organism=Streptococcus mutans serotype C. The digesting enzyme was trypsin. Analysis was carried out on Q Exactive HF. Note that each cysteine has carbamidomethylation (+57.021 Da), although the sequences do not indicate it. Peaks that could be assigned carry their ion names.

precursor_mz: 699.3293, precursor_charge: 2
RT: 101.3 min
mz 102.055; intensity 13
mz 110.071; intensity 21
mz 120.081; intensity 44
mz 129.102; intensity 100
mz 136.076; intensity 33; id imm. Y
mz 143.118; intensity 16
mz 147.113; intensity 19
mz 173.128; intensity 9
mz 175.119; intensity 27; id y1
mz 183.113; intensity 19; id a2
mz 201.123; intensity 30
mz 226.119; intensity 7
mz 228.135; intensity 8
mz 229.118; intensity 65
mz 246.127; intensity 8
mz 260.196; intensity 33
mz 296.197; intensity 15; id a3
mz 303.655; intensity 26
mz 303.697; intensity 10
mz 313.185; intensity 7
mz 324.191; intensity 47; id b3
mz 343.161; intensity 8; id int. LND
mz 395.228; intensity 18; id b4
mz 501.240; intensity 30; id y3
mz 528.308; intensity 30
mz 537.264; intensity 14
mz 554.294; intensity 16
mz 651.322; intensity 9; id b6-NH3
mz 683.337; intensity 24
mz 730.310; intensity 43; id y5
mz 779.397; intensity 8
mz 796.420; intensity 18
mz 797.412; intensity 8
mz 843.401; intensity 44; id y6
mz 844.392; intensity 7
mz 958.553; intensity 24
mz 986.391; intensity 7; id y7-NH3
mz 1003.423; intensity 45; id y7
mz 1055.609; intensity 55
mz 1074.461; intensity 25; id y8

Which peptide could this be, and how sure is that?
1. [-17.0265]-QVLACLNDYYR: confident, 99%